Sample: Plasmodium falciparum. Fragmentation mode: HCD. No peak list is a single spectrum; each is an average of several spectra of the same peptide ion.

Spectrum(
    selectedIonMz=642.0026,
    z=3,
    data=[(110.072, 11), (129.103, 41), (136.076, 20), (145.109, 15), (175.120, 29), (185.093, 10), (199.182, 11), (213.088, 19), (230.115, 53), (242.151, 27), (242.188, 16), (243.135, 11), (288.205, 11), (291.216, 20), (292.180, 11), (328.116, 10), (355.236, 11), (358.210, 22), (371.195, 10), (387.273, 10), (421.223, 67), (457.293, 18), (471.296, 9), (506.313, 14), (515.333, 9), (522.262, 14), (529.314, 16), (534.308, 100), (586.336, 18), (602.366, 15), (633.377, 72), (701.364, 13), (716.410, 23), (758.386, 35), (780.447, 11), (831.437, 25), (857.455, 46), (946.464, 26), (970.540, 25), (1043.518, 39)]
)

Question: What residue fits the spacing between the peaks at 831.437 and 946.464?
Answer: For a gap of 115.027, the match is aspartate (D), with residue mass 115.027.

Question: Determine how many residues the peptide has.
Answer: It contains 15 residues.

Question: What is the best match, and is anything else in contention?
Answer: [iTRAQ4plex]-FEIVFTPDDNSQVLR, near certain, 99%

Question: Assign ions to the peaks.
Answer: 175.120 is y1 +R; 288.205 is y2 +L; 387.273 is y3 +V; 515.333 is y4 +Q; 602.366 is y5 +S; 716.410 is y6 +N; 831.437 is y7 +D; 946.464 is y8 +D; 1043.518 is y9 +P; 522.262 is y9^2+; 292.180 is b1 +[iTRAQ4plex]-F; 421.223 is b2 +E; 534.308 is b3 +I; 633.377 is b4 +V; 780.447 is b5 +F; 506.313 is a3; 185.093 is PD-CO internal; 213.088 is PD internal; 243.135 is EI internal; 328.116 is PDD internal; 145.109 is cleaved tag

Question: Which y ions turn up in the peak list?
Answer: y1, y2, y3, y4, y5, y6, y7, y8 and y9.

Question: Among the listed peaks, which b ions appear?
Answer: b1, b2, b3, b4 and b5.